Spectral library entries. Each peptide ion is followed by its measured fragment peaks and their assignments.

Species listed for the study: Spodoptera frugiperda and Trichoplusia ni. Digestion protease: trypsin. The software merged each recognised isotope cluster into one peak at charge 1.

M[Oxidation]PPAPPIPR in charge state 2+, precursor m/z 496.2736
110.072/4|120.048/3 (a1)|
120.081/3|125.071/6|
129.102/6|130.086/3|
136.076/6|141.102/10 (internal-PA-CO)|
147.113/3|148.043/2|
153.066/4|153.102/6|
157.134/2|158.092/2 (y1-NH3)|
169.097/9 (internal-PA)|175.119/9 (y1)|
181.097/22 (b2-CH4SO)|183.149/2|
195.113/2 (internal-PP)|201.123/3|
204.113/2|204.134/2|
212.139/2|217.100/28 (a2)|
237.123/20|241.658/3 (y4^2)|
245.095/5 (b2)|250.119/10|
255.145/7 (y2-NH3)|260.139/4|
265.118/7|266.149/4 (internal-PPA)|
272.172/9 (y2)|278.150/3 (b3-CH4SO)|
305.182/2|306.159/2|
308.197/7 (internal-PPI)|321.192/2|
324.137/3 (b3-H2O)|341.215/4|
342.148/4 (b3)|349.187/3 (b4-CH4SO)|
360.191/2|385.190/2 (a4)|
413.186/4 (b4)|476.288/2 (internal-PAPPI)|
482.309/17 (y4)|519.329/4|
544.321/5|562.335/8 (y5-NH3)|
579.361/100 (y5)|615.357/9|
628.380/2|650.398/17 (y6)|
656.378/4 (b7-CH4SO)|662.332/2|
728.441/12|730.427/2 (y7-NH3)|
747.451/85 (y7)|844.505/25 (y8)|
909.526/4|927.542/44|
956.504/2|973.521/2
Assignment confidence: 0.99

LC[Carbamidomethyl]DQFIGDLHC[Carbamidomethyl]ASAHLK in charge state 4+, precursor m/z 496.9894
110.072/31 (immonium H)|120.081/44 (immonium F)|
127.087/6|129.102/7 (y1-H2O)|
130.086/4 (y1-NH3)|131.118/5|
133.043/3 (immonium C(cam))|136.076/4|
141.102/9|147.113/8 (y1)|
169.097/11|175.119/8|
186.124/68|214.119/10|
223.155/3|233.128/16|
233.163/2|234.128/2|
244.093/4|246.127/2 (a2)|
251.150/8|257.097/3|
260.197/7 (y2)|261.124/13|
274.122/13 (b2)|276.065/5|
286.140/2 (internal-IGD)|293.091/2|
360.192/5|389.144/5|
391.160/3 (internal-DQF)|395.204/4|
397.256/3 (y3)|404.123/8 (internal-C[Carbamidomethyl]DQ)|
404.229/2|406.175/6|
421.255/8|423.199/4 (internal-GDLH)|
507.260/2|517.207/8 (b4)|
520.325/23|527.202/3|
551.190/3 (internal-C[Carbamidomethyl]DQF)|555.325/2 (y5)|
619.254/4|626.362/5 (y6)|
636.276/4|640.287/2|
664.260/2|664.273/8 (b5)|
683.387/18|763.415/2|
780.440/100|786.391/14 (y7)|
794.323/3|812.334/4|
921.399/8|923.452/17 (y8)|
949.393/10|1036.536/7 (y9)|
1062.477/5|1190.571/2 (y11-H2O)|
1208.583/18 (y11)|1321.665/4 (y12)
Assignment confidence: 0.99

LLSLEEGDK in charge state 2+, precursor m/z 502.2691
110.072/22|120.081/29|
129.102/45 (y1-H2O)|130.086/20 (y1-NH3)|
131.082/13|131.118/11|
136.076/24|144.081/6|
147.113/43 (y1)|157.134/13|
158.093/8|159.077/13|
173.129/22|175.119/32|
183.113/7|185.129/7|
187.144/11|198.088/8|
199.072/5|199.181/100 (a2)|
201.123/53|204.134/6|
215.139/11|226.119/5|
227.175/22 (b2)|229.118/14|
229.155/48|232.140/10|
240.135/5|241.081/7|
243.134/12|244.165/5|
257.101/7|258.144/8|
259.092/8|262.140/12 (y2)|
274.123/9|288.203/12|
296.197/5 (b3-H2O)|319.161/34 (y3)|
330.166/8 (internal-SLE)|333.188/12|
430.194/14 (y4-H2O)|448.205/28 (y4)|
470.248/13|484.240/13|
492.223/5|559.233/10 (y5-H2O)|
577.246/20 (y5)|617.315/13|
677.326/8|690.331/12 (y6)|
728.349/7|745.374/10|
759.352/5 (y7-H2O)|777.362/77 (y7)|
856.404/7|874.415/14|
882.543/6|890.445/16 (y8)|
900.550/13|968.544/25|
985.569/9|1003.458/15
Assignment confidence: 0.99